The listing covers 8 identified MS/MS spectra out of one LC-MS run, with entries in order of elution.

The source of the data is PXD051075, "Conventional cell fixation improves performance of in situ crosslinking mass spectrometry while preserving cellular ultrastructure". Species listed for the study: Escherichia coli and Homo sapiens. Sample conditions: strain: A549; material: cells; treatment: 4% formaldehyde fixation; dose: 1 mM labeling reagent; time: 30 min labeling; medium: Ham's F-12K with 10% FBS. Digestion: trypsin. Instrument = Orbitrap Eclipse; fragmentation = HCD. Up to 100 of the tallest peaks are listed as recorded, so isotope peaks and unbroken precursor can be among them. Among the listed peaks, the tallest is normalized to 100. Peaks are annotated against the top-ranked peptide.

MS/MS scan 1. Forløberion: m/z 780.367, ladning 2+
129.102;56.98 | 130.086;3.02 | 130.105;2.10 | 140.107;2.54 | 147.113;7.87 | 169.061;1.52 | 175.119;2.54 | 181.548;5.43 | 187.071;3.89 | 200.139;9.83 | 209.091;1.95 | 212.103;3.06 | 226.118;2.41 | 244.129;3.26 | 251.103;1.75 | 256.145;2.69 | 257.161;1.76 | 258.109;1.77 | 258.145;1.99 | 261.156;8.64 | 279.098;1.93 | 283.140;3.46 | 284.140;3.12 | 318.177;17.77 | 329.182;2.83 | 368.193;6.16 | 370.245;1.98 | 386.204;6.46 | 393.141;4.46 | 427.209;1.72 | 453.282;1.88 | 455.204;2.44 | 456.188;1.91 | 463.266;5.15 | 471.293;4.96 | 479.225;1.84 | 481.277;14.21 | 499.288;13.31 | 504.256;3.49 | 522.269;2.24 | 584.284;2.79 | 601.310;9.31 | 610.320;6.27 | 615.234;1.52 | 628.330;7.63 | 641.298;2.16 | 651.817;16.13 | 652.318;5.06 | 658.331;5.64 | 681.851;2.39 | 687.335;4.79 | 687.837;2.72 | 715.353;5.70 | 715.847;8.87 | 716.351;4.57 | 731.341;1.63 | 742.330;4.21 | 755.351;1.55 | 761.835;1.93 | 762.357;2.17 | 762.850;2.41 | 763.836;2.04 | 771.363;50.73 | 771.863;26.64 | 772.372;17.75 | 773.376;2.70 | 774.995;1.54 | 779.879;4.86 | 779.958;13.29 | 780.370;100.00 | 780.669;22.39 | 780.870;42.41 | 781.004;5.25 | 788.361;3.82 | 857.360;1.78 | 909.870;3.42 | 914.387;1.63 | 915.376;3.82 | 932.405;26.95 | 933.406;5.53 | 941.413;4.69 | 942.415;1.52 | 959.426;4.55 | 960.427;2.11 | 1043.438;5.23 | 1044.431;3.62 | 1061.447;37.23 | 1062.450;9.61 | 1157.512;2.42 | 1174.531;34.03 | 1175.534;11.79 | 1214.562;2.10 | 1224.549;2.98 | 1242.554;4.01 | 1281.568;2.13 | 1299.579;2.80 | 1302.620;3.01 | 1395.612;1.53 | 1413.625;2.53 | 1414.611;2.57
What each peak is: 129.102 y1-H2O, 130.086 y1-NH3, 130.105 y1-H2O iso1, 147.113 y1, 169.061 b2-H2O, 187.071 b2, 200.139 AK internal, 212.103 GGP internal, 244.129 y2-NH3, 256.145 PW-CO internal, 257.161 GAK internal, 258.109 b3, 261.156 y2, 284.140 PW internal, 318.177 y3, 368.193 b4-H2O, 370.245 GAKL internal, 386.204 b4, 455.204 PWGN internal, 471.293 a5, 481.277 b5-H2O, 499.288 b5, 504.256 y4, 584.284 y5-NH3, 601.310 y5, 610.320 b6-H2O, 628.330 b6, 641.298 y6-NH3, 651.817 y12 2+, 652.318 y12 2+ iso1, 658.331 y6, 687.335 y13 2+, 687.837 y13 2+ iso1, 715.353 y7, 715.847 y14 2+, 716.351 y14 2+ iso1, 755.351 y8-NH3, 771.363 prec-H2O 2+, 771.863 prec-H2O 2+ iso1, 780.370 prec 2+, 780.870 prec 2+ iso1, 788.361 b7, 915.376 y9-NH3, 932.405 y9, 933.406 y9 iso1, 941.413 b10-H2O, 942.415 b10-H2O iso1, 959.426 b10, 960.427 b10 iso1, 1043.438 y10-H2O, 1061.447 y10, 1062.450 y10 iso1, 1157.512 y11-NH3, 1174.531 y11, 1175.534 y11 iso1, 1214.562 a12, 1224.549 b12-H2O, 1242.554 b12, 1281.568 b13-H2O, 1299.579 b13, 1302.620 y12, 1395.612 b14-H2O, 1413.625 b14
Match: EGAKLEC(cam)GGGPWGNK
Chance of being right: 99%
Elemental formula: C66H102N20O22S | Bonds covered: 14 of 14 | Precursor neutral mass: 1558.719 Da | Residues the ladder does not order: none

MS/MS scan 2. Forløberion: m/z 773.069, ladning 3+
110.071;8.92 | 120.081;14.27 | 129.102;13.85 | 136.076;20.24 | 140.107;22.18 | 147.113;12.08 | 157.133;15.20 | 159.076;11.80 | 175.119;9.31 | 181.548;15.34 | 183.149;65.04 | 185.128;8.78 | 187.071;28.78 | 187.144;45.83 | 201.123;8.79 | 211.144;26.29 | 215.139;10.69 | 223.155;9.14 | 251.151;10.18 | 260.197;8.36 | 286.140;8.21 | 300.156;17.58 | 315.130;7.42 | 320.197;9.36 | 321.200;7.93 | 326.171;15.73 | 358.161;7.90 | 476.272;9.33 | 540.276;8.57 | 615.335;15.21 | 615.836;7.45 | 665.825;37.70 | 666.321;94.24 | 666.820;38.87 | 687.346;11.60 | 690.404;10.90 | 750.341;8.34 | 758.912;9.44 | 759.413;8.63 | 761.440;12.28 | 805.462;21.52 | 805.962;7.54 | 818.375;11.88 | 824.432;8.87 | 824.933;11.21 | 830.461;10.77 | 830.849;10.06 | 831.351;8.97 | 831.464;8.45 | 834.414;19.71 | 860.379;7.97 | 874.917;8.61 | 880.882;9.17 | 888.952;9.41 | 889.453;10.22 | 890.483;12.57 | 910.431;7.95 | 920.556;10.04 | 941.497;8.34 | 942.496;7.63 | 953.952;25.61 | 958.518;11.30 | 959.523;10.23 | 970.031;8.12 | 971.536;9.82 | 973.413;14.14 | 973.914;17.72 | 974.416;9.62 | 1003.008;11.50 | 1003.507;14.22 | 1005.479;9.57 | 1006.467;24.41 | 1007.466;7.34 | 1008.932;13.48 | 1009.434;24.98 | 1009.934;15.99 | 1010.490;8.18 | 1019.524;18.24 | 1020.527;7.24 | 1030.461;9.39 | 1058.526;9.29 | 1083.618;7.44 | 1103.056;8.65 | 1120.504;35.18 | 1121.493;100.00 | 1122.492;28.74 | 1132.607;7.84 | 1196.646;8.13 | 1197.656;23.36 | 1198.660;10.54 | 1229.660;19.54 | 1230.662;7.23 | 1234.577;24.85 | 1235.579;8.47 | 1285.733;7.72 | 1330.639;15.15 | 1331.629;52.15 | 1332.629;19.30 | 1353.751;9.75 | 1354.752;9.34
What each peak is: 120.081 Imm-F, 129.102 y1-H2O, 136.076 Imm-Y, 147.113 y1, 157.133 a2, 185.128 b2, 758.912 y12 2+, 759.413 y12 2+ iso1, 824.432 y13 2+, 824.933 y13 2+ iso1, 888.952 y14 2+, 889.453 y14 2+ iso1, 1003.008 y16 2+, 1003.507 y16 2+ iso1, 1058.526 y17-NH3 2+, 1353.751 y11, 1354.752 y11 iso1
Match: IAQDLEMYGINYFEIKNKK
Chance of being right: 90%
Elemental formula: C106H165N25O31S | Bonds covered: 7 of 18 | Precursor neutral mass: 2316.185 Da | Residues the ladder does not order: I1-A2, D4-L5, G9-K18
Likely also present: GEVPC(cam)TVTSASPLEEATLSELK, charge 3, m/z 773.39; its peaks: 187.071 b2, 260.197 y2, 286.140 b3, 476.272 y4, 690.404 y6, 761.440 y7, 890.483 y8, 1019.524 y9, 1132.607 y10, 1229.660 y11

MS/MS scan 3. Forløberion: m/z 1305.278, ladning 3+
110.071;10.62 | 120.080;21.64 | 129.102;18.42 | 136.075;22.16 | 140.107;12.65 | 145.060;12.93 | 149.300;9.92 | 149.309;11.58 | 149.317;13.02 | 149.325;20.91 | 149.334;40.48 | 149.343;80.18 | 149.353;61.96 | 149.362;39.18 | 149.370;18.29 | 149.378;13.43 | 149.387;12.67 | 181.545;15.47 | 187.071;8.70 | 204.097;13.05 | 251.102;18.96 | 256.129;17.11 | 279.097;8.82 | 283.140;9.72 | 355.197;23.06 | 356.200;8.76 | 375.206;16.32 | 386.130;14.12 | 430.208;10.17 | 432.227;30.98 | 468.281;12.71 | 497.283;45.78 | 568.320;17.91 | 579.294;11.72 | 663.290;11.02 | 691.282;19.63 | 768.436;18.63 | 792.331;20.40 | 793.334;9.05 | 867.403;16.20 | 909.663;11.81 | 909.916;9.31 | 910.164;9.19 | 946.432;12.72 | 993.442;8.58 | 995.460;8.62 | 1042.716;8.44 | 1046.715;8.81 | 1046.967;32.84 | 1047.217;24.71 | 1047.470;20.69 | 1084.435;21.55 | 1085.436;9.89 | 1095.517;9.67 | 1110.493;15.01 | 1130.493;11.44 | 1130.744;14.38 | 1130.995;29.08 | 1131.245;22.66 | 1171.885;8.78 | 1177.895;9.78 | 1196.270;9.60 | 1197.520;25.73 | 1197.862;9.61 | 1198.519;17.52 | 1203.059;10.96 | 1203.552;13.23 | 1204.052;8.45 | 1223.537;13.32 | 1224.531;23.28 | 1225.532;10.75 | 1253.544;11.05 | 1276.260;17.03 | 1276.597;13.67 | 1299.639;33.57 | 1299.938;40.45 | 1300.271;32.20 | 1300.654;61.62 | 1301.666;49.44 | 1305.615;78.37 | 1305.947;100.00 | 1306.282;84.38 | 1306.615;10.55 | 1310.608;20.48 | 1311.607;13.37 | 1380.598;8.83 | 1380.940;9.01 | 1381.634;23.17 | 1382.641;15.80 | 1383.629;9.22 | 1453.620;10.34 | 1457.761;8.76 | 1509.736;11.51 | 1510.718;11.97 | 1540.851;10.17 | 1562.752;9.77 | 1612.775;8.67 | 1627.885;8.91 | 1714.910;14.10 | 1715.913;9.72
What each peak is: 110.071 Imm-H, 120.080 Imm-F, 136.075 Imm-Y, 187.071 y2-NH3, 204.097 y2, 251.102 a2, 279.097 b2, 663.290 a6, 691.282 b6, 792.331 b7, 793.334 b7 iso1, 1084.435 b9, 1085.436 b9 iso1, 1197.520 b10, 1198.519 b10 iso1, 1223.537 y13, 1310.608 b11, 1311.607 b11 iso1, 1381.634 b12, 1382.641 b12 iso1, 1509.736 b13
Match: DYFGAHTYELLAKPGQFIHTNWTGHGGTVSSSSYNA
Chance of being right: 90%
Elemental formula: C177H249N47O55 | Bonds covered: 10 of 35 | Precursor neutral mass: 3912.812 Da | Residues the ladder does not order: D1-Y2, F3-H6, Y8-E9, P14-T23, G24-Y34, N35-A36

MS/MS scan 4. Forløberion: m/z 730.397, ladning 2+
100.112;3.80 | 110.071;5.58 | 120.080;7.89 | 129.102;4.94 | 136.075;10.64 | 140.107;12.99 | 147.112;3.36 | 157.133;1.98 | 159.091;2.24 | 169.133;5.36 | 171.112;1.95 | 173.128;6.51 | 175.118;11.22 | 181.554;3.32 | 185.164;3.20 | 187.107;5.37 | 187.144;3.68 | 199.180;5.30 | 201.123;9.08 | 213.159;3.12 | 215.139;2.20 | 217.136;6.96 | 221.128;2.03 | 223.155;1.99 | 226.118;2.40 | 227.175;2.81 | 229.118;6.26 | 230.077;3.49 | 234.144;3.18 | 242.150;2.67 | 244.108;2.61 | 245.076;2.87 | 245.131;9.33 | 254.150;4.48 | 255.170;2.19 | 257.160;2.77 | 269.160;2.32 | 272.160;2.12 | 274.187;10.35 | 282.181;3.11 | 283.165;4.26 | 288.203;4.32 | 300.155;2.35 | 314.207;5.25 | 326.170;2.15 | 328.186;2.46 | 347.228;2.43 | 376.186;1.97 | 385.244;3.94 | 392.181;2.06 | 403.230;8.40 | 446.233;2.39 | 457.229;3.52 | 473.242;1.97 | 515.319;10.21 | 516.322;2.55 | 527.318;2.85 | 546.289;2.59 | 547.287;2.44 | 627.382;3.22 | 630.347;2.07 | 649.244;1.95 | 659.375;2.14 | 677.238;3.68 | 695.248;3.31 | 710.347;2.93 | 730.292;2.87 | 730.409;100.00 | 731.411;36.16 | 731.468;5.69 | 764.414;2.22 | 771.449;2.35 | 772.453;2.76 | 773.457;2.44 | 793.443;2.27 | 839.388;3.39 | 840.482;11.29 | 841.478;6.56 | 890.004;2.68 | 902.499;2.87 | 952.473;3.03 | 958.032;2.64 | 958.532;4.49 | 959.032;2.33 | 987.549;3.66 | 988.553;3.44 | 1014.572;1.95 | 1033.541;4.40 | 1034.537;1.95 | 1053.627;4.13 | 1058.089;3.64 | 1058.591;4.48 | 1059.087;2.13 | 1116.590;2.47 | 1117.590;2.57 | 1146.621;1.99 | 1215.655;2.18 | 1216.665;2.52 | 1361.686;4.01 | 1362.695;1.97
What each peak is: 120.080 Imm-F, 129.102 y1-H2O, 147.112 y1, 217.136 a2, 234.144 y2, 245.131 b2, 347.228 y3, 473.242 b4, 515.319 y5, 516.322 y5 iso1, 630.347 y6, 840.482 y8, 841.478 y8 iso1, 987.549 y9, 988.553 y9 iso1, 1116.590 y10, 1117.590 y10 iso1, 1215.655 y11, 1216.665 y11 iso1
Match: LMVEFPLDPALSK
Chance of being right: 99%
Elemental formula: C68H110N14O19S | Bonds covered: 9 of 12 | Precursor neutral mass: 1458.779 Da | Residues the ladder does not order: L1-M2, P6-L7, P9-A10

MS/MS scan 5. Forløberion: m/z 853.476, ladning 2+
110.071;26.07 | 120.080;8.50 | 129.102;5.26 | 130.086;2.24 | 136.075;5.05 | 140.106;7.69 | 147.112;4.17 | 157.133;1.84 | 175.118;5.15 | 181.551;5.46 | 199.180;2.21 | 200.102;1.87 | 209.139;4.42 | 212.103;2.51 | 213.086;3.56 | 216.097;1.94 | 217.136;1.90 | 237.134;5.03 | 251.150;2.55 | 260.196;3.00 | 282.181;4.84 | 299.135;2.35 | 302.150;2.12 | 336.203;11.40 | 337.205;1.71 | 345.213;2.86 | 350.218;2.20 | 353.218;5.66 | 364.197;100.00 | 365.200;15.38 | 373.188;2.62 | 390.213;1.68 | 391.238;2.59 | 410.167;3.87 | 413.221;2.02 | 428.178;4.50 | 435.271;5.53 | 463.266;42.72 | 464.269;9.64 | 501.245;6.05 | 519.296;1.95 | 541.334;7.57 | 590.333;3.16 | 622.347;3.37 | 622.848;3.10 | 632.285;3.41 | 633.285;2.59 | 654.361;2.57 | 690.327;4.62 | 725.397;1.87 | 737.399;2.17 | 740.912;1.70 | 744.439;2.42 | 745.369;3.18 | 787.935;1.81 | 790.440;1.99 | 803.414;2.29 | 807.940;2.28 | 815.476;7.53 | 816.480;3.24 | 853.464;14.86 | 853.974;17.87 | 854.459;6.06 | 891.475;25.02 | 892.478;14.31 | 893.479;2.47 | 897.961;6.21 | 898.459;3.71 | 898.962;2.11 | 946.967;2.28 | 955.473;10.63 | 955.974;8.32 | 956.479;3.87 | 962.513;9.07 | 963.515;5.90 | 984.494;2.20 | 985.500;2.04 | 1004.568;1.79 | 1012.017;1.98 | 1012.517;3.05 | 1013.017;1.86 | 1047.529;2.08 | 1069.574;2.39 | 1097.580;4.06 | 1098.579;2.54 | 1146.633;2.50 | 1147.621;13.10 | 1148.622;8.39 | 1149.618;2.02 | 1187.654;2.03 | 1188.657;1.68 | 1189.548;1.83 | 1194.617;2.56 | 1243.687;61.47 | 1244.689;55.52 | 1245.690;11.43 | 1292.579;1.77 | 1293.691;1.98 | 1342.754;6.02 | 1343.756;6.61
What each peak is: 120.080 Imm-F, 129.102 y1-H2O, 130.086 y1-NH3, 147.112 y1, 260.196 y2, 353.218 b3-NH3, 744.439 y6, 787.935 y13-H2O 2+, 815.476 y7, 816.480 y7 iso1, 891.475 b7, 892.478 b7 iso1, 893.479 b7 iso2, 962.513 b8, 963.515 b8 iso1
Match: LQKRMSFALENQLK
Chance of being right: 85%
Elemental formula: C75H128N22O21S | Bonds covered: 4 of 13 | Precursor neutral mass: 1704.937 Da | Residues the ladder does not order: L1-F7, L9-Q12

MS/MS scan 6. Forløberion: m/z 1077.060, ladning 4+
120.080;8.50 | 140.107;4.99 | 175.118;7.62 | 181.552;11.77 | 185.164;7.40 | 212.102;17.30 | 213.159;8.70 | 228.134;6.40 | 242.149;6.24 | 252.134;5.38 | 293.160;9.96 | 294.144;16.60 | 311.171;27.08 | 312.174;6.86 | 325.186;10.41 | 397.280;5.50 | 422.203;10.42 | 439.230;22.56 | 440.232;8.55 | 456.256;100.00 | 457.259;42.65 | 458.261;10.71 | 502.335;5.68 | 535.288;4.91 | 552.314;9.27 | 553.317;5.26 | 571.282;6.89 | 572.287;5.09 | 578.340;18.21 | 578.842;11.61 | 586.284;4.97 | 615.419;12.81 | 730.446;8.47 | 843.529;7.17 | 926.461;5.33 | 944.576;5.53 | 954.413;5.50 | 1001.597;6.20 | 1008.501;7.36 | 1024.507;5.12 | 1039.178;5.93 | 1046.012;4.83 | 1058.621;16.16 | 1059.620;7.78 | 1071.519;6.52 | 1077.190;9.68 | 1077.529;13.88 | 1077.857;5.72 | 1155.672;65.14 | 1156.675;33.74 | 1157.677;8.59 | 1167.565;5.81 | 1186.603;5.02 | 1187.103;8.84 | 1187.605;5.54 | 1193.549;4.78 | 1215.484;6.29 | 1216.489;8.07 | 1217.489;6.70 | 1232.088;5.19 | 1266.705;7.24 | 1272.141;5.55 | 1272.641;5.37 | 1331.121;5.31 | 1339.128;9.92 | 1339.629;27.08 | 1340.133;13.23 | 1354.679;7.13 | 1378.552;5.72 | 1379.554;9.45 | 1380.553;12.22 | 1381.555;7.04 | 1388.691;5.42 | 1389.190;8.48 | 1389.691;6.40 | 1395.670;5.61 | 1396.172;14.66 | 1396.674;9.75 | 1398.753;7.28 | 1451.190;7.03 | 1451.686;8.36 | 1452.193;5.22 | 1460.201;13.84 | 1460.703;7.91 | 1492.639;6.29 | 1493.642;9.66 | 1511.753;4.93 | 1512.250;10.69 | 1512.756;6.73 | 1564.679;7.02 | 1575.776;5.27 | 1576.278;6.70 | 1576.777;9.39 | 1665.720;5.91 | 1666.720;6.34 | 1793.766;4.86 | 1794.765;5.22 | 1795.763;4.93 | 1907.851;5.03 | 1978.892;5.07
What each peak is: 120.080 Imm-F, 175.118 y1, 185.164 a2, 212.102 PGG internal, 213.159 b2, 397.280 b4, 502.335 y4, 578.340 y11 2+, 578.842 y11 2+ iso1, 615.419 y5, 730.446 y6, 843.529 y7, 944.576 y8, 1001.597 y9, 1058.621 y10, 1059.620 y10 iso1, 1155.672 y11, 1156.675 y11 iso1, 1157.677 y11 iso2, 1186.603 b20 2+, 1187.103 b20 2+ iso1, 1187.605 b20 2+ iso2, 1266.705 y12-NH3, 1388.691 b24-H2O 2+, 1389.190 b24-H2O 2+ iso1, 1389.691 b24-H2O 2+ iso2, 1398.753 y13, 1511.753 b26 2+, 1512.250 b26 2+ iso1, 1512.756 b26 2+ iso2, 1575.776 b27 2+, 1576.278 b27 2+ iso1, 1576.777 b27 2+ iso2
Match: VLLALFC(cam)HEPC(cam)RPLHQLATDSTFSLDQPGGTLDLTLIR
Chance of being right: 90%
Elemental formula: C191H306N52O57S2 | Bonds covered: 14 of 37 | Precursor neutral mass: 4304.211 Da | Residues the ladder does not order: V1-L2, L3-A4, L5-D20, S21-L25, T35-I37

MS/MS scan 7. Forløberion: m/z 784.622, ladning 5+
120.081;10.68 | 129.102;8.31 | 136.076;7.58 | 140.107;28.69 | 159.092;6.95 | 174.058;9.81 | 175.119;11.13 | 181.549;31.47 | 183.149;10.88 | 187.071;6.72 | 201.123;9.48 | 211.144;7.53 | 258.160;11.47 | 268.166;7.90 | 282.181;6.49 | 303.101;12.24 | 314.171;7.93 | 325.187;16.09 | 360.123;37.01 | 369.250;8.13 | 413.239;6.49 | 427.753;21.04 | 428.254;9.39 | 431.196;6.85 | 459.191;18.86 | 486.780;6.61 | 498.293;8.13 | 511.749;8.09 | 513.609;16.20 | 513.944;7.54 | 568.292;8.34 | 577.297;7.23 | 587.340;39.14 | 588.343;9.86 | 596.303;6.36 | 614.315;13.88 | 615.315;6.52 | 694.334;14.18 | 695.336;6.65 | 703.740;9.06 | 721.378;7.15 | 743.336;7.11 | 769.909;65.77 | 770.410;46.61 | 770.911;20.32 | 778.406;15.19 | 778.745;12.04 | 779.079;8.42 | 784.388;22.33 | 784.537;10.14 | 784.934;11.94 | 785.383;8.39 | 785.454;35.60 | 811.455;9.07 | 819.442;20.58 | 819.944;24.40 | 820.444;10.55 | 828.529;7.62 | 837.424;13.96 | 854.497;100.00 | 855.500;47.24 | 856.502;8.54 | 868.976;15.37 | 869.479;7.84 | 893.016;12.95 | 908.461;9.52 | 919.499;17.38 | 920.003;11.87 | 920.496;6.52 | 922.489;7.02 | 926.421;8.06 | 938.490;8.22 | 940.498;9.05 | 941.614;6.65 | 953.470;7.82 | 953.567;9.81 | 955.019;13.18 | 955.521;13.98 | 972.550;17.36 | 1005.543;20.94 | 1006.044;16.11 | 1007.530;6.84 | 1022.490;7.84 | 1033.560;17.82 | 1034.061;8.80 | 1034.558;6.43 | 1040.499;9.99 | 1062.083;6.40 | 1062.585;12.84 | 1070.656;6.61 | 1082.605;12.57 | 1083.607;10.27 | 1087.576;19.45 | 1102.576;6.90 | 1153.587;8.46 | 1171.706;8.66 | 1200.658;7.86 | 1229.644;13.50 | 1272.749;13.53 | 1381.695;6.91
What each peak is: 129.102 a2, 175.119 y1, 325.187 PIN internal, 513.609 y13 3+, 513.944 y13 3+ iso1, 596.303 b7-H2O, 614.315 b7, 615.315 b7 iso1, 721.378 y12 2+, 769.909 y13 2+, 770.410 y13 2+ iso1, 770.911 y13 2+ iso2, 819.442 y14 2+, 819.944 y14 2+ iso1, 820.444 y14 2+ iso2, 868.976 y15 2+, 869.479 y15 2+ iso1, 919.499 y16 2+, 920.003 y16 2+ iso1, 920.496 y16 2+ iso2, 938.490 b10, 955.019 y17 2+, 955.521 y17 2+ iso1, 1005.543 y18 2+, 1006.044 y18 2+ iso1, 1033.560 b11-H2O, 1034.558 b11-H2O iso1, 1062.083 y19 2+, 1062.585 y19 2+ iso1, 1200.658 y9
Match: VGSAADIPINISETDLSLLTATVVPPSGREEPC(cam)LLKR
Chance of being right: 90%
Elemental formula: C170H288N46O57S | Bonds covered: 12 of 36 | Precursor neutral mass: 3918.074 Da | Residues the ladder does not order: V1-I7, P8-N10, I11-L18, P26-G28, R29-K36

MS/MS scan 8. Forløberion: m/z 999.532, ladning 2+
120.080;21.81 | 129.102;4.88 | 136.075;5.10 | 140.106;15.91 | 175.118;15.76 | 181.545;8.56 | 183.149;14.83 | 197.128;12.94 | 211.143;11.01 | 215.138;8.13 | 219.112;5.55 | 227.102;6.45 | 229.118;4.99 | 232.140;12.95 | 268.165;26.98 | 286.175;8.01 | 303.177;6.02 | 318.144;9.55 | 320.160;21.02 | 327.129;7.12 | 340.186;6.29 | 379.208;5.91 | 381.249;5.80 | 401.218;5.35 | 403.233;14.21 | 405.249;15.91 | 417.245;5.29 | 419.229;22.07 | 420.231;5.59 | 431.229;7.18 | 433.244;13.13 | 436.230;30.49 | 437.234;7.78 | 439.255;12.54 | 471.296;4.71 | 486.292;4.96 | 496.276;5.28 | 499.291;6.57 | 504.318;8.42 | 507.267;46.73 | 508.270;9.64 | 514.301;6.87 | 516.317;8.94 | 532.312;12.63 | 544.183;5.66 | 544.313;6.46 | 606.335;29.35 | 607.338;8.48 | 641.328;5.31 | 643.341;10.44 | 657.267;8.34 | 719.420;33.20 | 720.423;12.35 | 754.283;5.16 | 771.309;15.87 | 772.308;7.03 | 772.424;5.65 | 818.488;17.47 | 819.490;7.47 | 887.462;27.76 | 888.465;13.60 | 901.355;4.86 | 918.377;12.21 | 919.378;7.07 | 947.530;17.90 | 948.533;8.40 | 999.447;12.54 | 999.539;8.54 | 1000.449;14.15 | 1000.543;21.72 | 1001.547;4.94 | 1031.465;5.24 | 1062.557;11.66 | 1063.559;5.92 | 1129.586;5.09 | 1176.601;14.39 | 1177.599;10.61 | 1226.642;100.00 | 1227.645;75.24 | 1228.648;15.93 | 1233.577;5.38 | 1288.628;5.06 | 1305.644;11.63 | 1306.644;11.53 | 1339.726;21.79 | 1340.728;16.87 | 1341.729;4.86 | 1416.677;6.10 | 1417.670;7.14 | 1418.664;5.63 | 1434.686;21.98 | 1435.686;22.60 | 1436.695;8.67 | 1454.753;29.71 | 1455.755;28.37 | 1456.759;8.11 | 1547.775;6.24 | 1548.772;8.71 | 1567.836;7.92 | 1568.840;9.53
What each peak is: 120.080 Imm-F, 136.075 Imm-Y, 175.118 y1, 268.165 GPL internal, 318.144 b3, 340.186 LPE internal, 381.249 GPLL internal, 403.233 a4, 417.245 y3, 431.229 b4, 439.255 PLLD internal, 516.317 a5, 544.313 b5, 641.328 b6-H2O, 643.341 y5, 772.424 b7, 887.462 y7, 888.465 y7 iso1, 999.539 prec 2+, 1129.586 y9, 1226.642 y10, 1227.645 y10 iso1, 1228.648 y10 iso2, 1339.726 y11, 1340.728 y11 iso1, 1341.729 y11 iso2, 1454.753 y12, 1455.755 y12 iso1, 1456.759 y12 iso2, 1567.836 y13, 1568.840 y13 iso1
Match: YGPLLDLPELPFPELER
Chance of being right: 99%
Elemental formula: C95H144N20O27 | Bonds covered: 10 of 16 | Precursor neutral mass: 1997.049 Da | Residues the ladder does not order: Y1-P3, E9-L10, P11-F12, P13-E14, L15-E16
Likely also present: ITAFVPNDGC(cam)LNFIEENDEVLVAGFGR, charge 3, m/z 999.48; its peaks: 215.138 b2, 232.140 y2, 286.175 b3, 379.208 y3, 433.244 b4, 436.230 y4, 507.267 y5, 532.312 b5, 606.335 y6, 719.420 y7, 818.488 y8, 947.530 y9, 1062.557 y10, 1176.601 y11, 1305.644 y12, 1434.686 y13, 1547.775 y14